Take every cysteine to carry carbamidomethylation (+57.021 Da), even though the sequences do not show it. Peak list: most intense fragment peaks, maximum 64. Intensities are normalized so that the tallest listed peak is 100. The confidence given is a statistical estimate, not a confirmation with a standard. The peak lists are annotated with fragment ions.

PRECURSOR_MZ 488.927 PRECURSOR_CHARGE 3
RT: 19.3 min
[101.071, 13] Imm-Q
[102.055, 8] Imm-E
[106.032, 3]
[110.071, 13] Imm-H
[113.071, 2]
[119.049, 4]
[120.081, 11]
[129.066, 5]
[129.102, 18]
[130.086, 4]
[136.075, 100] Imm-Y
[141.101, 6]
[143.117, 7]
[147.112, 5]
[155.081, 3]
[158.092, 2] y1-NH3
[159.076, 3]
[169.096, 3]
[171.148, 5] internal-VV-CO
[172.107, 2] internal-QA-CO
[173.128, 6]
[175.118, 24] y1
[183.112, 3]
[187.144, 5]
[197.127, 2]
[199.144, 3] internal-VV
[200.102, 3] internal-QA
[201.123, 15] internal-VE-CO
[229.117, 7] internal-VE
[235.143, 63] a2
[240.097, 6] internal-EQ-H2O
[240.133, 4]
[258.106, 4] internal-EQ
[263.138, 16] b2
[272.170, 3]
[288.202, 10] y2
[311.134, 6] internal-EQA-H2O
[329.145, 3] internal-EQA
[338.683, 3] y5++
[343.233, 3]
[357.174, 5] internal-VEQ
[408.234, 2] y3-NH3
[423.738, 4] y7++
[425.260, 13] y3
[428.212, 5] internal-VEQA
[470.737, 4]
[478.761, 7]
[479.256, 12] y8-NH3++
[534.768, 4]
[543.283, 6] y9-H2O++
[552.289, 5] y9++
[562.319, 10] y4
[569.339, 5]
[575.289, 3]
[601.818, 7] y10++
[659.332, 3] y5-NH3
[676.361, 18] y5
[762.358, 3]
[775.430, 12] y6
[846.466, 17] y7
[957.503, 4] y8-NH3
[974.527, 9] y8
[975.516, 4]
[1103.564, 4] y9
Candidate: YVVEQAVNHHIR
Confidence in the match: 99%
Modifications: none | Theoretical neutral mass: 1463.7633 Da | Explained intensity: 77% | Cleavages seen: 10 of 11 | Taxon: Phaeodactylum tricornutum | Order taken from the database: Y1-V2

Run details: The sample material stems from Phaeodactylum tricornutum. The sample: material: cells. Proteins were digested with trypsin. Spectra were acquired on Q Exactive Plus.